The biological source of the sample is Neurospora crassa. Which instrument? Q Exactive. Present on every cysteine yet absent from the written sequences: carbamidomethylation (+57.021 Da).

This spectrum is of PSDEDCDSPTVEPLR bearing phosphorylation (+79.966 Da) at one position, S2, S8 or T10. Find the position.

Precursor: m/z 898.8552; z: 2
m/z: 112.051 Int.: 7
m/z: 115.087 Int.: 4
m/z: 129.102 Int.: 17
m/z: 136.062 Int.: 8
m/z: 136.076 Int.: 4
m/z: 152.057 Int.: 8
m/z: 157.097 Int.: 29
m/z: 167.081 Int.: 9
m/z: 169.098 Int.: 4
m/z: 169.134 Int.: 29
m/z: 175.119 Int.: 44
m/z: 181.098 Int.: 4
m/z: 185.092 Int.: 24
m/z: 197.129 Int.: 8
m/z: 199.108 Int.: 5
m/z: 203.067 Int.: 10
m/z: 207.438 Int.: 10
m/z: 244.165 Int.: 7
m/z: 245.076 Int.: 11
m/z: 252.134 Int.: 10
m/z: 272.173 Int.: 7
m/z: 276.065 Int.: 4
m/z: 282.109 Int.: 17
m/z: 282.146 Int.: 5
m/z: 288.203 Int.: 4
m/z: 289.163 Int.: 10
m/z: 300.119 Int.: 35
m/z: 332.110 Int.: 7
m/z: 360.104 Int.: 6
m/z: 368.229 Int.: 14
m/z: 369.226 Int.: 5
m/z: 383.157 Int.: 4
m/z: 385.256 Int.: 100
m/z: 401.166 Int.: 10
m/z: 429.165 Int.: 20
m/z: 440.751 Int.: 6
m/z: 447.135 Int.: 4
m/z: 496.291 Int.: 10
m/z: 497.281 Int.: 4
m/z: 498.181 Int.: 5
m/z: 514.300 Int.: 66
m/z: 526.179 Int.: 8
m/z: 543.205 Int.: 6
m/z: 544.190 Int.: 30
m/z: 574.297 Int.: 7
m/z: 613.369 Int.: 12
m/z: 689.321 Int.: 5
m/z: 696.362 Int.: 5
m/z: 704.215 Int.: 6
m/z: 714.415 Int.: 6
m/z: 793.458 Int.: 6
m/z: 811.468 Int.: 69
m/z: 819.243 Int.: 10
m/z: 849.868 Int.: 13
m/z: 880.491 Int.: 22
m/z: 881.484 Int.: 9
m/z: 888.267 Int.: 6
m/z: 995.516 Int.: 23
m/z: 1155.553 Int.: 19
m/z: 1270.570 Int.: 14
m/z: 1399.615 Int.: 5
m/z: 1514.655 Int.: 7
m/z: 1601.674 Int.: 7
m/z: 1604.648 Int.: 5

The site turns out to be S8: PSDEDCDS(+79.97)PTVEPLR. What is seen for y6 at 714.415 and y7 at 811.468 fits S8 and does not fit T10. The ion evidence from b2 at 185.092, b3 at 300.119 and b5 at 544.190 matches a modified S8 and not a modification on S2.

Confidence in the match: 0.99
Marked peaks:
385.256	y3
811.468	y7
514.300	y4
175.119	y1
300.119	b3
544.190	b5
157.097	a2
185.092	b2
995.516	y9-H3PO4
880.491	y8-H3PO4
429.165	b4
1155.553	y10-H3PO4
282.109	b3-H2O
368.229	y3-NH3
1270.570	y11-H3PO4
849.868	prec-H3PO4++
613.369	y5
245.076	int DE
401.166	a4
496.291	y4-H2O
203.067	int SD
819.243	b7
881.484	y8-H3PO4 iso1
167.081	b2-H2O
526.179	b5-H2O
1514.655	y13-H3PO4
332.110	int SDE
1601.674	y14-H3PO4
714.415	y6
793.458	y7-H2O
888.267	b8-H3PO4
360.104	int DED
704.215	b6
440.751	y8-H3PO4++
199.108	int PT
1399.615	y12-H3PO4
181.098	int PT-H2O
447.135	int SDED
288.203	y2
276.065	int DC